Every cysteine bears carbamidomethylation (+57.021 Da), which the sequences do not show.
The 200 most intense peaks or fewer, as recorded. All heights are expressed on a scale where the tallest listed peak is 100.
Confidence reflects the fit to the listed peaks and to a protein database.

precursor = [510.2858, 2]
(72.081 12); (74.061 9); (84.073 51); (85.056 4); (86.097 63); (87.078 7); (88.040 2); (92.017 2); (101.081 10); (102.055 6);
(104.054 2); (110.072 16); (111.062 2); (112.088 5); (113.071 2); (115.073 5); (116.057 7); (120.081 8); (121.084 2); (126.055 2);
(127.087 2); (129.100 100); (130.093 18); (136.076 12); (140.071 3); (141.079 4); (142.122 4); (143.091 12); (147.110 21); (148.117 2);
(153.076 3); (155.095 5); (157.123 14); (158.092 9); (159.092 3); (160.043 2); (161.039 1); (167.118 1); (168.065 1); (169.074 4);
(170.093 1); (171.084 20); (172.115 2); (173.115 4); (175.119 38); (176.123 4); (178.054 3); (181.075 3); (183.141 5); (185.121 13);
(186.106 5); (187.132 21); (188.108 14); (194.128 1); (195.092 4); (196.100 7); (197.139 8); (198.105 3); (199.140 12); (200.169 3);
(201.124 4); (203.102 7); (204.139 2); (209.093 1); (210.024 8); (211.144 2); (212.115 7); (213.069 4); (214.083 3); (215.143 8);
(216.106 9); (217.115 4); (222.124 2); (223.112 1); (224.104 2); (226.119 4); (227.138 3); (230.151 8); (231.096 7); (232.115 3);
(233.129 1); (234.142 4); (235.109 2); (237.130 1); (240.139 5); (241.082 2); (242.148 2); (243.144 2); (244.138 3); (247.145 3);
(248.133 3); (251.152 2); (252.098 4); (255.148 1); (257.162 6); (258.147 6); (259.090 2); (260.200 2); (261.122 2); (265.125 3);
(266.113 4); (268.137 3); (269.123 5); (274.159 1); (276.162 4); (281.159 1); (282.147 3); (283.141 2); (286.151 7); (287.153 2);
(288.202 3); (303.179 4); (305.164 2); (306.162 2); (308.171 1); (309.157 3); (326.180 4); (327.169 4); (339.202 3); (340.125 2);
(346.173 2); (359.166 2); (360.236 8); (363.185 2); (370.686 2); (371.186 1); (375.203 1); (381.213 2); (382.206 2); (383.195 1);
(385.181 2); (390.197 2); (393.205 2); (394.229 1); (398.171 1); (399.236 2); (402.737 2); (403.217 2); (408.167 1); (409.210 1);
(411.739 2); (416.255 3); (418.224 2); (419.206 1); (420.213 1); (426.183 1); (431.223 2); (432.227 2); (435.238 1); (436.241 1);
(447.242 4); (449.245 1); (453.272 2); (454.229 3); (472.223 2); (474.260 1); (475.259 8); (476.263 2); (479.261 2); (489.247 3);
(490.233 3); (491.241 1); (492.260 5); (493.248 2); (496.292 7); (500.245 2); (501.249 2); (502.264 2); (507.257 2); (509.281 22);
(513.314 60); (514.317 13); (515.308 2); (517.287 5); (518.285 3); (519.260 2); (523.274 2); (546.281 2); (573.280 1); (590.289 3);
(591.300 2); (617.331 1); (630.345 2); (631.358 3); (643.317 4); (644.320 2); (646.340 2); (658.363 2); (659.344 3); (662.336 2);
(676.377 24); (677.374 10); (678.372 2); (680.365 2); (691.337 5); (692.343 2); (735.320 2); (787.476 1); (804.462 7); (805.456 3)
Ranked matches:
1) NTKYPIQR (99%)
Modifications: none; Matched intensity: 28%; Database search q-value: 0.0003; Source protein: Cytoplasmic dynein 1 heavy chain 1 (Dync1h1, Q9JHU4); Position in protein: 367-374; Neutral mass: 1018.557 Da; Stretches of unproven order: none
Assigned peaks:
y_1 175.119
y_2 303.179
y_3 416.255
y_4 513.314
y_4^2 257.162
y_5 676.377
y_6 804.462
y_6^2 402.737
y_7^2 453.272
b_4 507.257
y_1-17 158.092
y_2-17 286.151
y_3-17 399.236
y_4-17 496.292
y_5-17 659.344
y_6-17^2 394.229
b_3-18 326.180
b_3-17 327.169
b_4-18 489.247
b_4-17 490.233
a_4 479.261
int. PIQ 339.202
int. YPIQ 502.264
immonium T 74.061
immonium L/I 86.097
immonium R-17 112.088
immonium Y 136.076
y_1 13C 176.123
y_2-17 13C 287.153
b_4-17 13C 491.241
y_4 13C 514.317
y_5 13C 677.374
y_5 13C2 678.372

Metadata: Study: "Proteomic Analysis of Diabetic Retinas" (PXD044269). Taxon: Mus musculus. Sample conditions: strain: C57BL/6J; material: retina; extract: global proteome (no glycan enrichment). Protease: trypsin. Instrument: LTQ Orbitrap Velos.